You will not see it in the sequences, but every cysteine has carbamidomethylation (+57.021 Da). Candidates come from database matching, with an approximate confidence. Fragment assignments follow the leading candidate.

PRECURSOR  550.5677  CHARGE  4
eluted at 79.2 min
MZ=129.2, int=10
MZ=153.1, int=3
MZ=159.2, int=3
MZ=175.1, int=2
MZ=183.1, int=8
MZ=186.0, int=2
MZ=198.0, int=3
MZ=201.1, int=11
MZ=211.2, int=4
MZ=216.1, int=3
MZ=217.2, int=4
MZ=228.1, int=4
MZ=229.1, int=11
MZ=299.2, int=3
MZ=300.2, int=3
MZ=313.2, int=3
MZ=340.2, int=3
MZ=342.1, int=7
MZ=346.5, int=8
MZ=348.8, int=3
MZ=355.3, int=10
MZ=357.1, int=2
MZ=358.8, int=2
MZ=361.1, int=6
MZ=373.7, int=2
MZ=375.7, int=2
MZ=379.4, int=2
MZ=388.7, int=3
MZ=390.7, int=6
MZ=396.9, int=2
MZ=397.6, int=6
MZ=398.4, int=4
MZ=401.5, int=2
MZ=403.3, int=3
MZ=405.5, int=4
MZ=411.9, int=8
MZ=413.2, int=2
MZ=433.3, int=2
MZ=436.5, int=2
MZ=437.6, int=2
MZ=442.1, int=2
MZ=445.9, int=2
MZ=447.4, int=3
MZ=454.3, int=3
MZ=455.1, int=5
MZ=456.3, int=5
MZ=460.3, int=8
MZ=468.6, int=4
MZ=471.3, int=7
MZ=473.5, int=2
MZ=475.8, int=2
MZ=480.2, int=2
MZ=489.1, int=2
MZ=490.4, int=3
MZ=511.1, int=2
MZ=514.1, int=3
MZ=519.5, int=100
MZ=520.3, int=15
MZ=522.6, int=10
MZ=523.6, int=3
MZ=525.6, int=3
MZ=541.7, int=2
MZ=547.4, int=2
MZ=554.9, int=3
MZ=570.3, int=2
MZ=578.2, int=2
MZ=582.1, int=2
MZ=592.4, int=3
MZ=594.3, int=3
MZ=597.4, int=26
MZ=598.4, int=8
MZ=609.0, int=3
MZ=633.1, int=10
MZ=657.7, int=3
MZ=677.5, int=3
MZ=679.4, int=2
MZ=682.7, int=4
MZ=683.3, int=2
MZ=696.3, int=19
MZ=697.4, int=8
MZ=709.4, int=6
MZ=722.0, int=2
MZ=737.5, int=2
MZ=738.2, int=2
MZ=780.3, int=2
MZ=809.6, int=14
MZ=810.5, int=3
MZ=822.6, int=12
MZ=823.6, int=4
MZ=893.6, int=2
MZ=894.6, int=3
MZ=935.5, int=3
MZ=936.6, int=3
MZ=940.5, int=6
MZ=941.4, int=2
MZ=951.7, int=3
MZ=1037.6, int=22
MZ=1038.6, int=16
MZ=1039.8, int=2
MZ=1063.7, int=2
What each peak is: 175.1 -> y1 +R | 460.3 -> y3 +VW | 597.4 -> y4 +H | 809.6 -> y6 +IV | 940.5 -> y7 +M | 1037.6 -> y8 +P | 519.5 -> y8 2+ | 633.1 -> y11 2+ +AGV | 211.2 -> b2 +LP | 822.6 -> b8 | 935.5 -> b9 +I | 1063.7 -> b11 +AG | 183.1 -> a2 | 159.2 -> Imm-W | 598.4 -> y4 iso1 | 810.5 -> y6 iso1 | 823.6 -> b8 iso1 | 941.4 -> y7 iso1 | 1038.6 -> y8 iso1
Potential peptides: {"LPSKPLADIAGVPMIVHVWR": "99%"}
PTMs: none
Chemical formula: C103H167N27O24S
Theoretical neutral mass: 2198.2398 Da
Share of listed intensity explained: 44%
Cleavages seen: 10 of 19
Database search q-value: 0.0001
Protein: 3-deoxy-manno-octulosonate cytidylyltransferase (kdsB, A9VZK8)
Location: 17-36
Taxon: Methylorubrum extorquens
Precursor neutral mass: 2198.242 Da
Residues the ladder does not order: L1-P2, S3-D8, A10-G11, I15-V16, V18-W19

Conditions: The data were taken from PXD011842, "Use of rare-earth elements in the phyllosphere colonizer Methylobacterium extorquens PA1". Taxon: Methylorubrum extorquens PA1. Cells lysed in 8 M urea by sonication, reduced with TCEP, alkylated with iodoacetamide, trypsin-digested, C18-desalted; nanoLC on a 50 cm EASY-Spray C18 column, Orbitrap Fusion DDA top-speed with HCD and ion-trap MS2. Recorded for this sample: strain: PA1; material: bacterial cells. The proteins underwent trypsin digestion. Mass spectrometer Orbitrap Fusion, fragmentation HCD. Fragment m/z values are accurate only to about 0.5.